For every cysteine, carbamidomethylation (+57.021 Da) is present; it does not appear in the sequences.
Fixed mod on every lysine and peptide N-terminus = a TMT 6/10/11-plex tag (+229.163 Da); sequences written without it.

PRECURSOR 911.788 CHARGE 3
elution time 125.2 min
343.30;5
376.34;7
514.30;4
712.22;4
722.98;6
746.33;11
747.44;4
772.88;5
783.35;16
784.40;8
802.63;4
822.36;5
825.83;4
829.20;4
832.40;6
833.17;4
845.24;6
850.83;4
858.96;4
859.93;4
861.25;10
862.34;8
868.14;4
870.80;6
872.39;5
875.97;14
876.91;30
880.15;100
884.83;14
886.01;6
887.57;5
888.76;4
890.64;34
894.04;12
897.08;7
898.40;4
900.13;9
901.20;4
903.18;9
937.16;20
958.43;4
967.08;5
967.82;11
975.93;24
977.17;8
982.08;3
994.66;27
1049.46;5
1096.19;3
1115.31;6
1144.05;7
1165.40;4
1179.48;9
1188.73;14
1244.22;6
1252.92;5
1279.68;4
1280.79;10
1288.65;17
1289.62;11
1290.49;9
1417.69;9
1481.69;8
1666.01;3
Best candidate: QFYDQALQQAVVDDDANNAK, carrying a sodium ion in place of a proton (+21.982 Da) at an undetermined site - 40%
Neutral mass: 2732.342 Da
Marked peaks: [(376.34, "y1"), (746.33, "y5"), (861.25, "y6"), (876.91, "y14^2"), (975.93, "y16^2"), (1188.73, "y19^2"), (783.35, "b4"), (937.16, "b14^2"), (994.66, "b15^2"), (1144.05, "b18^2"), (967.08, "y16-H2O^2"), (903.18, "y15-H2O^2 or y15-NH3^2"), (1179.48, "b19^2 or y19-H2O^2"), (747.44, "y5 13C"), (784.40, "b4 13C")]

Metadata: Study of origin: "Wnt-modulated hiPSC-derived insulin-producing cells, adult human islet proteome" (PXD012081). Organism: Homo sapiens. Sample conditions: run type: fraction series; material: hiPSC-derived pancreatic endocrine cells and adult pancreatic islets (mixed in TMT pool); extract: basic pH reversed-phase peptide fraction. The proteins underwent trypsin digestion. Data were collected with CID fragmentation on Orbitrap Fusion. Expect fragment mass errors of up to 0.5 m/z.